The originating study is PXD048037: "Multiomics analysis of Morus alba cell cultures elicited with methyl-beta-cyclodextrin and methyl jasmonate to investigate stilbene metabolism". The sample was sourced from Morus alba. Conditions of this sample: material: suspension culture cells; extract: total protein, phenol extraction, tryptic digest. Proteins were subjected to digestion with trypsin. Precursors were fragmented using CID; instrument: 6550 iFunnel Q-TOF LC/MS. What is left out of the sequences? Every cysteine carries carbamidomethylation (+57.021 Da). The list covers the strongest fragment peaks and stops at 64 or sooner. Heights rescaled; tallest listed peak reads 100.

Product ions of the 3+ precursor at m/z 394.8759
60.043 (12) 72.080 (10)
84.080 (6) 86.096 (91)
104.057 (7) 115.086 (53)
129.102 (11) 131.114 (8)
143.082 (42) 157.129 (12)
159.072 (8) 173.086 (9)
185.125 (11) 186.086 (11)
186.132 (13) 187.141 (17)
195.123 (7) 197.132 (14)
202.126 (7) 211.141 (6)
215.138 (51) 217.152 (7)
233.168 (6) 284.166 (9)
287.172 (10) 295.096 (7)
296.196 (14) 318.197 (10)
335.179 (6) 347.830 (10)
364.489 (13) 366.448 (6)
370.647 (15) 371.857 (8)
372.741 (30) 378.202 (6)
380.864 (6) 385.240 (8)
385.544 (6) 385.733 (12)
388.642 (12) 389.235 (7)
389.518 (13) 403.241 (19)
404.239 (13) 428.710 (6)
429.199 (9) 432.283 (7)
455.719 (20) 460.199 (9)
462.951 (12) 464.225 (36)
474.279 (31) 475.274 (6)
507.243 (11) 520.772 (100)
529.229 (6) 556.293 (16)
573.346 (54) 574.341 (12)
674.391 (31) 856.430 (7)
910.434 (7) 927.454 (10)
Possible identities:
1. AALANSEIEHK (prob. 90%)
Calculated monoisotopic mass: 1181.6041 Da
Precursor mass error: +1.5 ppm
Bond coverage: 4 of 10
Peak labels: 856.430 y7, 428.710 y7++, 927.454 y8, 464.225 y8++, 520.772 y9++, 556.293 y10++, 143.082 b2, 129.102 y1-H2O, 910.434 y8-NH3, 455.719 y8-NH3++, 115.086 a2, 60.043 Imm-S, 84.080 Imm-K-NH3, 86.096 Imm-L/I